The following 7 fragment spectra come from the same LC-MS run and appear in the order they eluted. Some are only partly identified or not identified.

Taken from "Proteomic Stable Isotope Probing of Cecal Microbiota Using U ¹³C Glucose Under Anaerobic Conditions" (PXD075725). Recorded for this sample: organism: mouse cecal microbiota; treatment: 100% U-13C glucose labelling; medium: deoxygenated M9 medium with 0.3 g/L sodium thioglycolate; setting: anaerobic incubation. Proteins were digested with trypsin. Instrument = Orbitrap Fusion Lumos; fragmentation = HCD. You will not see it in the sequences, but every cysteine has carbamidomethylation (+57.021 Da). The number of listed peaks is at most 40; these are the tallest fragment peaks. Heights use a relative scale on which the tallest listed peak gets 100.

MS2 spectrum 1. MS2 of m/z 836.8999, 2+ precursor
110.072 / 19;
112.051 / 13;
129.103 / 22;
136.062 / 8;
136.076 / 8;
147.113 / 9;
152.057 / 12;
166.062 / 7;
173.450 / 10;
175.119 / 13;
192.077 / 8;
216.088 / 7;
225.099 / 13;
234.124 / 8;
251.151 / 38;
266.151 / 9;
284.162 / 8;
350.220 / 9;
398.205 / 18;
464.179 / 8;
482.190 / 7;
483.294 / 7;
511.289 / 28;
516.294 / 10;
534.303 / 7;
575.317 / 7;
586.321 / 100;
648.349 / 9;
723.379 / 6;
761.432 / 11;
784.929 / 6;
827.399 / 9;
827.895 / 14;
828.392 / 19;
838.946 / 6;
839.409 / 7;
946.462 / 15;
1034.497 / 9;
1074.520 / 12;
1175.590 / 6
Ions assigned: {"175.119": "y1", "482.190": "b5-NH3", "575.317": "y5", "827.399": "precursor-H2O 2+", "827.895": "precursor-NH3 2+", "828.392": "precursor-NH3 2+ iso1", "946.462": "y9", "1074.520": "y10"}
Best hit: QGPDTVQGQADASEIR at M+1 (85%)
Mods: none
Cleavages seen: 4 of 15
Measured neutral mass: 1671.785 Da (M+1 peak)

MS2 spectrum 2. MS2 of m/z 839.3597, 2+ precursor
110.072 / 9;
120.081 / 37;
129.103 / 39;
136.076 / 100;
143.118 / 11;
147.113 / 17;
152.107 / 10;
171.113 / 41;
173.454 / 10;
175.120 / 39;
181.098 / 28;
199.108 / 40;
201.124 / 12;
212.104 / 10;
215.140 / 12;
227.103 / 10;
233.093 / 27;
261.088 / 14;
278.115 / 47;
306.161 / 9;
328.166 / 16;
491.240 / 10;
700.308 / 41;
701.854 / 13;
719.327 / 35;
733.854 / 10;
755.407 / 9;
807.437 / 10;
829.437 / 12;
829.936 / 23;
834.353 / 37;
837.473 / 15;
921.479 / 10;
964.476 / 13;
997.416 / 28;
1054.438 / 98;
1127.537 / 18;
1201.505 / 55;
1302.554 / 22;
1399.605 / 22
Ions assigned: {"120.081": "imm(F)", "136.076": "imm(Y)", "171.113": "PT-CO internal", "175.120": "y1", "181.098": "PT-H2O internal", "199.108": "PT internal", "212.104": "NP internal", "261.088": "b2-NH3", "278.115": "b2", "306.161": "y2", "491.240": "y4", "700.308": "y12 2+", "719.327": "y6", "834.353": "y7", "997.416": "y8", "1054.438": "y9", "1201.505": "y10", "1302.554": "y11", "1399.605": "y12"}
Best hit: YNPTFGYDNNGQMR at M+1 (99%)
Mods: none
Cleavages seen: 10 of 13
Measured neutral mass: 1676.705 Da (M+1 peak)

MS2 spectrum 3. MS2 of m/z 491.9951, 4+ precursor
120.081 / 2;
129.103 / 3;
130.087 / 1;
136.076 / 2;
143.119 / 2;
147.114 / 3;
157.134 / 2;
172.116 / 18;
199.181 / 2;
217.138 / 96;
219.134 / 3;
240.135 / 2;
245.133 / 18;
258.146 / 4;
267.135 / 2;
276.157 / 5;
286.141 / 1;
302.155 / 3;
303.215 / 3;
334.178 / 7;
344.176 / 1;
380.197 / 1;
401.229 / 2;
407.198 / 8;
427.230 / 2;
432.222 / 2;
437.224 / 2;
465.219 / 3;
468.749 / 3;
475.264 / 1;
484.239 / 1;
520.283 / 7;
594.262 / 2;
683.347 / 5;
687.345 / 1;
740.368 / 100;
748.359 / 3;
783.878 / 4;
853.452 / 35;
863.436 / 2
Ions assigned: {"258.146": "a3", "286.141": "b3", "303.215": "y2", "344.176": "y6 2+", "475.264": "y4", "687.345": "y6", "748.359": "y13 2+", "783.878": "y14 2+"}
Best hit: LN(+0.98)GLAGSLHWNNPDGDKR (70%)
Measured neutral mass: 1963.951 Da

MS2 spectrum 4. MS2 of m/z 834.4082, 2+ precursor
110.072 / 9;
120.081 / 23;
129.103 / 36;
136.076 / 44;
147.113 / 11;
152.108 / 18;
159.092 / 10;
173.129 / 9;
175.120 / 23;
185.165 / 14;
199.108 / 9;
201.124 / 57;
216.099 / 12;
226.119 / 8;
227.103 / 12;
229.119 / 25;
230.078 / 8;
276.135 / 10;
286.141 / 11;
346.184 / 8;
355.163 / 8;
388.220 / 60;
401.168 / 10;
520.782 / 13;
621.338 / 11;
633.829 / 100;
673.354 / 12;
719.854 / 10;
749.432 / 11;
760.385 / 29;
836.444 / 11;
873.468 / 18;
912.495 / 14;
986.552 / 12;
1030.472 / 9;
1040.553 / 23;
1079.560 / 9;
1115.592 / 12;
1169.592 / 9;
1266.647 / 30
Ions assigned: {"120.081": "imm(F)", "136.076": "imm(Y)", "175.120": "y1", "199.108": "PE-CO internal", "201.124": "a2", "227.103": "PE internal", "229.119": "b2", "286.141": "b3", "355.163": "PEGA internal", "401.168": "b4", "520.782": "y9 2+", "621.338": "y5", "633.829": "y11 2+", "719.854": "y13 2+", "749.432": "y6", "912.495": "y7", "1040.553": "y9", "1169.592": "y10", "1266.647": "y11"}
Best hit: DLGDPEGAYKEVFAR at M+1 (99%)
Mods: none
Cleavages seen: 9 of 14
Measured neutral mass: 1666.802 Da (M+1 peak)

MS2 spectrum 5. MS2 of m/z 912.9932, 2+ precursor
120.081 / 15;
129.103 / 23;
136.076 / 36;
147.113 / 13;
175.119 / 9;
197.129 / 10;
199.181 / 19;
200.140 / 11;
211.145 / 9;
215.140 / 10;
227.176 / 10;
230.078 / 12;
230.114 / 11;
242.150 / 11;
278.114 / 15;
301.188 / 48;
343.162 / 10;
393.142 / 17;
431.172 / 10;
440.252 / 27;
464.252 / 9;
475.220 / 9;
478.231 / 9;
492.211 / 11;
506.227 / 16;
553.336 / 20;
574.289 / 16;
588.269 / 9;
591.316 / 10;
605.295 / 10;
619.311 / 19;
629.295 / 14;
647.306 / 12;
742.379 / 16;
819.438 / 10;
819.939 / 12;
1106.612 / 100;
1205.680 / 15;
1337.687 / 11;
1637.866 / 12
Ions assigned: {"129.103": "y1-H2O", "136.076": "imm(Y)", "147.113": "y1", "199.181": "a2", "227.176": "b2", "343.162": "LDN internal", "393.142": "DNY internal", "475.220": "PVYD internal", "492.211": "DNYV internal", "506.227": "LDNY internal", "591.316": "a5", "619.311": "b5", "647.306": "PVYDAT internal", "1106.612": "y10", "1205.680": "y11"}
Best hit: ILDNYVPVYDATIVTK at M+1 (80%)
Measured neutral mass: 1823.972 Da (M+1 peak)

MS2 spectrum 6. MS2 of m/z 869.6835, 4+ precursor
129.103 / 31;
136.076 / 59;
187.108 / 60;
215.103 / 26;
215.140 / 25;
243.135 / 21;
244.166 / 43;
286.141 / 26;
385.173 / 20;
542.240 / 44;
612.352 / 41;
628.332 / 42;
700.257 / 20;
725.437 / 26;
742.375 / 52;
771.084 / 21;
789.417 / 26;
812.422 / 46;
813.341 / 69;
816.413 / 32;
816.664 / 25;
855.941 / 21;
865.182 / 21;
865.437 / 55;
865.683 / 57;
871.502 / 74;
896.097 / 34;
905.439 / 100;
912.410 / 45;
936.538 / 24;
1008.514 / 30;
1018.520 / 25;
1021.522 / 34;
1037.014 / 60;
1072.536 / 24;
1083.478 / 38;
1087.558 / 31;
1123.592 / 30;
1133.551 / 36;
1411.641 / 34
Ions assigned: {"129.103": "y1-H2O", "136.076": "imm(Y)", "187.108": "y2-NH3", "789.417": "b8", "855.941": "y16-H2O 2+", "1008.514": "y19 2+", "1037.014": "y20 2+", "1072.536": "y21 2+"}
Best hit: IGAFGLTEPNAGSDAGGTETTALDKGDYYLLNGGK at M+2 (55%)
Measured neutral mass: 3474.705 Da (M+2 peak)

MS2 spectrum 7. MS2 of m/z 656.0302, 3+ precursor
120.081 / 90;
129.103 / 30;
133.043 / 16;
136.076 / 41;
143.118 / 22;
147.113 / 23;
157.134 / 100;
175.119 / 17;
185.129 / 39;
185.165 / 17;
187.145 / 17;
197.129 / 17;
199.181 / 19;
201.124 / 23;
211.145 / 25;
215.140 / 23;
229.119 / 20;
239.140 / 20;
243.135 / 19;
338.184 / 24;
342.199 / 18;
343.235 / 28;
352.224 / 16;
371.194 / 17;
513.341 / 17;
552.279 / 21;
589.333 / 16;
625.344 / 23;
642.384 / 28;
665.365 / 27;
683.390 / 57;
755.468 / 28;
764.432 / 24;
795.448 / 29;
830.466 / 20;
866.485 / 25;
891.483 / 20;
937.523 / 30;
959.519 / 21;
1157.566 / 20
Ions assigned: none
Best hit: unassigned
Measured neutral mass: 1965.069 Da